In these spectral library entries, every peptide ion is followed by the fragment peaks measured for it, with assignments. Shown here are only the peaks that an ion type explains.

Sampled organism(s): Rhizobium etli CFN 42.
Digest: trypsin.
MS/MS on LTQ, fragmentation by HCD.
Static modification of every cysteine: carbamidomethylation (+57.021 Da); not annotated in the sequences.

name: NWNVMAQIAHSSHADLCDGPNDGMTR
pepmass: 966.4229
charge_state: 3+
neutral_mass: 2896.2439
peakList:
  110.072: 1169  # immonium H
  159.092: 1414  # immonium W
  175.119: 2076  # y1
  273.135: 6338  # a2
  284.104: 1869  # b2-NH3
  301.130: 8794  # b2
  398.147: 864  # b3-NH3
  415.173: 5083  # b3
  464.229: 4949  # y4
  497.215: 789  # b4-NH3
  514.242: 2617  # b4
  790.351: 1168  # y7
  847.374: 10000  # y8
  935.387: 1835  # y17^2+
  957.458: 665  # b8
  962.397: 1658  # y9
  970.903: 2153  # y18^2+
  1027.439: 1274  # y19^2+
  1082.968: 1504  # y20-NH3^2+
  1091.480: 1254  # y20^2+
  1122.433: 2213  # y10
  1126.994: 3320  # y21^2+
  1183.508: 861  # y22-H2O^2+
  1192.513: 4817  # y22^2+
  1235.515: 1998  # y11
  1242.050: 2451  # y23^2+
  1290.558: 1078  # y24-NH3^2+
  1299.073: 3723  # y24^2+
  1350.543: 1989  # y12
  1421.578: 1534  # y13
  1732.701: 724  # y16
Chance of being right: 0.99

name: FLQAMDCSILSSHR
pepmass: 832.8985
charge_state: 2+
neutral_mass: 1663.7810
peakList:
  110.072: 1062  # immonium H
  120.081: 2473  # immonium F
  175.119: 4055  # y1
  200.103: 1407  # internal-QA
  233.165: 4595  # a2
  242.150: 882  # internal-LQ
  261.160: 2375  # b2
  313.187: 854  # internal-LQA
  389.219: 3403  # b3
  399.210: 1460  # y3
  446.172: 811  # internal-QAMD
  460.256: 2071  # b4
  486.243: 3955  # y4
  599.327: 3688  # y5
  693.817: 2399  # y12-H2O^2+
  694.313: 2767  # y12-NH3^2+
  702.823: 834  # y12^2+
  712.409: 1742  # y6
  759.363: 872  # y13^2+
  799.444: 2119  # y7
  959.472: 6450  # y8
  1074.502: 8518  # y9
  1205.542: 9569  # y10
  1276.577: 10000  # y11
  1386.635: 663  # y12-H2O
  1387.614: 1694  # y12-NH3
  1404.637: 2773  # y12
Chance of being right: 0.99

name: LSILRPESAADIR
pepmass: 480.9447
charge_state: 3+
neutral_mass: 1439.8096
peakList:
  158.093: 166  # y1-NH3
  173.129: 3613  # a2
  175.120: 1249  # y1
  183.113: 360  # b2-H2O
  199.181: 1317  # internal-IL-CO
  201.124: 3184  # b2
  227.176: 668  # internal-IL
  270.193: 195  # y2-H2O
  271.177: 244  # y2-NH3
  288.204: 10000  # y2
  296.198: 2771  # b3-H2O
  314.208: 673  # b3
  383.277: 216  # internal-ILR
  429.720: 150  # y8^2+
  470.311: 235  # internal-SILR
  474.269: 192  # y4
  507.772: 420  # y9^2+
  564.314: 2201  # y10^2+
  620.856: 3704  # y11^2+
  632.339: 310  # y6
  655.366: 490  # y12-H2O^2+
  664.372: 6675  # y12^2+
  840.423: 1489  # y8-H2O
  858.429: 1026  # y8
Chance of being right: 0.99

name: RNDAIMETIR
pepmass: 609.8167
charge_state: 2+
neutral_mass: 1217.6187
peakList:
  157.109: 1250  # y1-H2O
  158.093: 906  # y1-NH3
  175.119: 7585  # y1
  386.179: 4113  # b3
  389.251: 1814  # y3
  570.302: 1946  # b5
  600.813: 1479  # parent-H2O^2+
  601.306: 10000  # parent-NH3^2+
  701.340: 868  # b6
  830.384: 2790  # b7
  833.457: 4268  # y7
  931.433: 2045  # b8
  948.485: 1026  # y8
  1016.521: 1293  # a9
  1044.514: 1288  # b9
  1062.527: 2164  # y9
Chance of being right: 0.99